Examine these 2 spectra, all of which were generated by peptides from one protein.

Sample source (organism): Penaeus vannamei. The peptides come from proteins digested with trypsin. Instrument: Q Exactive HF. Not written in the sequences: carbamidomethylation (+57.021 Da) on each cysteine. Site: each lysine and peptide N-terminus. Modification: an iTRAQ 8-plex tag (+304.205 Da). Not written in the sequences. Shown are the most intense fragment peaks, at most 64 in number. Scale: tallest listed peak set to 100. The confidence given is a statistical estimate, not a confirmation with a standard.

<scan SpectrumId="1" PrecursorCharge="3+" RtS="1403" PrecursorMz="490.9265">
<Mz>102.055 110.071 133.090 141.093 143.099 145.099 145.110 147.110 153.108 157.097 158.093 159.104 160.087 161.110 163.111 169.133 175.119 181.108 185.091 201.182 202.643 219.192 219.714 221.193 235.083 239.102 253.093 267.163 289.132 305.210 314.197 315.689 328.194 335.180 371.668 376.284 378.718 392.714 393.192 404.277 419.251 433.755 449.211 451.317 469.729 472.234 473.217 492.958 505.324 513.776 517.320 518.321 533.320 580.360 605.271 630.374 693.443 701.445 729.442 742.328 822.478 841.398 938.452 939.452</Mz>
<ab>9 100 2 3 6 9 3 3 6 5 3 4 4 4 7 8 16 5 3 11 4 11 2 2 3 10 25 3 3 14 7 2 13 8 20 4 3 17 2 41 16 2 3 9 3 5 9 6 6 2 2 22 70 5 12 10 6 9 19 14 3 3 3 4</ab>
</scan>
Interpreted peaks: 175.119 (y1), 393.192 (y3), 605.271 (y5), 742.328 (y6), 371.668 (y6^2), 841.398 (y7), 938.452 (y8), 469.729 (y8^2), 404.277 (b1), 533.320 (b2), 630.374 (b3), 729.442 (b4), 433.755 (b5^2), 158.093 (y1-17), 289.132 (y2-17), 472.234 (y4-18), 473.217 (y4-17), 376.284 (a1), 505.324 (a2), 701.445 (a4), 157.097 (internal PS-28), 185.091 (internal PS), 253.093 (internal HD), 449.211 (internal PVHD), 102.055 (immonium E), 110.071 (immonium H), 305.210 (tag ion)
Sequence: VEPVHDPSMR [confident]

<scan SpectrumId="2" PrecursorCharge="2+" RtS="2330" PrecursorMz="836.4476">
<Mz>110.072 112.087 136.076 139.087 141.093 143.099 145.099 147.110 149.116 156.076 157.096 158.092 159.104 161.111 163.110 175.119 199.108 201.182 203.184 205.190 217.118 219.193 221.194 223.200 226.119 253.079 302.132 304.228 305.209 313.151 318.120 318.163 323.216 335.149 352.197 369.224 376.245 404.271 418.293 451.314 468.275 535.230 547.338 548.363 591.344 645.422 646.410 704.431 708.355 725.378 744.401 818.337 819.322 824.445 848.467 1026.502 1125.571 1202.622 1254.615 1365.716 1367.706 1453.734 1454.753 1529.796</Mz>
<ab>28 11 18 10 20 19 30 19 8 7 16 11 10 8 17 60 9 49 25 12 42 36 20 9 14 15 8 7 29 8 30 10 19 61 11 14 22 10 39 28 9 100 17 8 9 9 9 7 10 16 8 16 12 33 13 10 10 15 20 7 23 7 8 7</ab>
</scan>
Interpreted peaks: 175.119 (y1), 369.224 (y3), 725.378 (y6), 824.445 (y7), 1026.502 (y9), 1125.571 (y10), 1254.615 (y11), 418.293 (b1), 547.338 (b2), 646.410 (b3), 848.467 (b5), 158.092 (y1-17), 352.197 (y3-17), 708.355 (y6-17), 112.087 (immonium R-17)
Sequence: IEVSDVPMQPPR [fairly confident]

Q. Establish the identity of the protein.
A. I-connectin (C7M84_016129, A0A3R7NSY1).